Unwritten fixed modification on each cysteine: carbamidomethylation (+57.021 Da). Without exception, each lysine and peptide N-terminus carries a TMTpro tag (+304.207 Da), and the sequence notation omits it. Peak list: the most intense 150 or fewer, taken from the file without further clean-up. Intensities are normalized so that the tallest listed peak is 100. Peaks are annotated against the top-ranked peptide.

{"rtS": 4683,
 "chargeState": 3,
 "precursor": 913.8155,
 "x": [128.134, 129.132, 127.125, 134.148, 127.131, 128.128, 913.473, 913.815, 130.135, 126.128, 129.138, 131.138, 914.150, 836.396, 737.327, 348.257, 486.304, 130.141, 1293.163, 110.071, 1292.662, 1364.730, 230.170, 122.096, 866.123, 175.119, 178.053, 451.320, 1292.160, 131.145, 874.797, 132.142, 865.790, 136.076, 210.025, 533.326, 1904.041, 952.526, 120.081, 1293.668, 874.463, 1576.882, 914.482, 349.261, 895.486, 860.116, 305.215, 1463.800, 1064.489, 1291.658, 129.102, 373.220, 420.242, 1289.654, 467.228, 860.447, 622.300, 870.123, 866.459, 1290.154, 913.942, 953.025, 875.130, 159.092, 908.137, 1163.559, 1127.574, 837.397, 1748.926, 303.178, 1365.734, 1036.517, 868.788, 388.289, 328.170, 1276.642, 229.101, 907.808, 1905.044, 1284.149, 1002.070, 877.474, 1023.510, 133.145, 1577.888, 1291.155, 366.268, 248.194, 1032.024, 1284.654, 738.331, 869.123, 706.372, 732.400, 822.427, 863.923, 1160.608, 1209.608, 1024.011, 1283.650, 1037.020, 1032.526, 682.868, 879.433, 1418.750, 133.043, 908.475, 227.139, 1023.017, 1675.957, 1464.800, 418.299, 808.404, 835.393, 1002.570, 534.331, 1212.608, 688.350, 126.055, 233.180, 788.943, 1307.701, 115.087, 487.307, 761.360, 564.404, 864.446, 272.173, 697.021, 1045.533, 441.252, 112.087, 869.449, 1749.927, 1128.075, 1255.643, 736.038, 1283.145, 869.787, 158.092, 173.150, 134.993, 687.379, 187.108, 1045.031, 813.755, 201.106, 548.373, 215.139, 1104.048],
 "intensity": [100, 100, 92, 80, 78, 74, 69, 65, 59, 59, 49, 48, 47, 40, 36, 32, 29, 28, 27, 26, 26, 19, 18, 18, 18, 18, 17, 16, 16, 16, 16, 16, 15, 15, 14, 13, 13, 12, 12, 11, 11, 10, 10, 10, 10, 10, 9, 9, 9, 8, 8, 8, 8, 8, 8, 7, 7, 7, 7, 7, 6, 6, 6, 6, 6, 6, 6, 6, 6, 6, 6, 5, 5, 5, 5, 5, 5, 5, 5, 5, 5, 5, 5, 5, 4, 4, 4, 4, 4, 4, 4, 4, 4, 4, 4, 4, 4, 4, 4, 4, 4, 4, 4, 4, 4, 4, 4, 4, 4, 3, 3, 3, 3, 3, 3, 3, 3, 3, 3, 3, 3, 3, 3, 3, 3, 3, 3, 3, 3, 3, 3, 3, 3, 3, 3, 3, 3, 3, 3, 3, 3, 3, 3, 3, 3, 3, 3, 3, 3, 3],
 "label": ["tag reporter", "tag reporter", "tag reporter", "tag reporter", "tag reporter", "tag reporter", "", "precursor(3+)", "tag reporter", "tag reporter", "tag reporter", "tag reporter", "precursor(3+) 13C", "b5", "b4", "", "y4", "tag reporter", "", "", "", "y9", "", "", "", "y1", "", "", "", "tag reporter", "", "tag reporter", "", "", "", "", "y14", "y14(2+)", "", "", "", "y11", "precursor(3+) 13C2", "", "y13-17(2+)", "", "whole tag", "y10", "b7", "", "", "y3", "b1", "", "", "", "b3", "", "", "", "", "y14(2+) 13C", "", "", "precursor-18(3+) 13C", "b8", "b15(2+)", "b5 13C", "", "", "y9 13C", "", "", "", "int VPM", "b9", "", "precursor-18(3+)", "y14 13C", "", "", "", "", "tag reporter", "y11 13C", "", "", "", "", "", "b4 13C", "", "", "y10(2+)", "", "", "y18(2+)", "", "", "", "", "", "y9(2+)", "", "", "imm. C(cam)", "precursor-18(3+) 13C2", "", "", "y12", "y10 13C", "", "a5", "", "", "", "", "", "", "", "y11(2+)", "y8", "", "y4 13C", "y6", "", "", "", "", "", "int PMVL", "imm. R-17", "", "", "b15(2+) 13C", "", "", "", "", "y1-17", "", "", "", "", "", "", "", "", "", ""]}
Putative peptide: DSDDVPMVLVGNKCDLPTR
ID confidence: confident
Modified residues: only the fixed ones | Chemical formula: C104[13C]14H197N27[15N]4O38S2 | Precursor error: +0.7 ppm | Share of listed intensity explained: 65% | Backbone bonds with an ion: 13 of 18 | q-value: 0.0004 | Protein: GTPase NRas (Nras, P08556) | Organism: Mus musculus | Measured neutral mass: 2738.425 Da | Stretches of unproven order: S2-D3, P6-M7, N12-K13, C14-D15, P17-T18

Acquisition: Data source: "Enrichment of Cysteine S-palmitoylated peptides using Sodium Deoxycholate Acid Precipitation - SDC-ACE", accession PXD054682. Species in the dataset: Acyrthosiphon pisum and Mus musculus. The study introduces SDC-ACE, an enrichment method for S-palmitoylated peptides based on their co-precipitation with sodium deoxycholate under acidic conditions. It is applied to mouse brain, to six mouse tissues compared by TMTpro labelling, and to brains of diabetic db/db mice versus wild type. Recorded for this sample: material: tissue membrane protein fraction (pooled TMT mix of six tissues); tmt channels: kidney, heart, brain, liver, brown adipose tissue, white adipose tissue (2 replicates each), tissue mixture; extract: SDC-ACE enriched de-palmitoylated peptides; method: TMTpro labelling, high pH RP fractionation, Orbitrap Exploris 480, HCD; fraction: high pH fraction 04. enzyme=trypsin. The peptide ions were fragmented by HCD.